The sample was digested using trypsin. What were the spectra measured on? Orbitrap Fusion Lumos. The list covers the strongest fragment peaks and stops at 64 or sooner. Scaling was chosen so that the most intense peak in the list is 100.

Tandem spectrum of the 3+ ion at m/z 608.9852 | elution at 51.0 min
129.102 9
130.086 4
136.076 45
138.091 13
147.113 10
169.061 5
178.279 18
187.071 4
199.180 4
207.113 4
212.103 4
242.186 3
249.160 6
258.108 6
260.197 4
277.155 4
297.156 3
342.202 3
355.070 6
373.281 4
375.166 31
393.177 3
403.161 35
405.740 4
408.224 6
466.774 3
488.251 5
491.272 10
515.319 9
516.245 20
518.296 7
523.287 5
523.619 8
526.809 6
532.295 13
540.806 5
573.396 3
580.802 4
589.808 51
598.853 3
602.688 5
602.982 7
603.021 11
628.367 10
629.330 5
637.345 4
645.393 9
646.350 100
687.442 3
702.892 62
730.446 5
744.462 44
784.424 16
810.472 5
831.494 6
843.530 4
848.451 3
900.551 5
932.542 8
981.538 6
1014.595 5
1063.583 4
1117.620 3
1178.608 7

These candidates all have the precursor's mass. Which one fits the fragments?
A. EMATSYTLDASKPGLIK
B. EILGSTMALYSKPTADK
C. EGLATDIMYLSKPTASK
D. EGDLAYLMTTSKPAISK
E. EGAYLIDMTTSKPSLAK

Candidate E: EGAYLIDMTTSKPSLAK. Matching b and y ions: 4 for A, 2 for B, 4 for C, 10 for D and 16 for E.

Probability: 95%
Peaks accounted for: 129.102 y1-18, 130.086 y1-17, 136.076 immonium Y, 147.113 y1, 169.061 b2-18, 187.071 b2, 249.160 y5-18(2+), 258.108 b3, 277.155 internal-YL, 342.202 internal-LID, 403.161 b4-18, 466.774 y9(2+), 515.319 y5, 516.245 b5-18, 523.287 y10-18(2+), 532.295 y10(2+), 580.802 y11-18(2+), 589.808 y11(2+), 602.982 precursor-18(3+), 629.330 b6-18, 637.345 y12-18(2+), 646.350 y12(2+), 702.892 y13(2+), 730.446 y7, 784.424 y14(2+), 831.494 y8, 848.451 y16(2+), 932.542 y9, 1063.583 y10, 1178.608 y11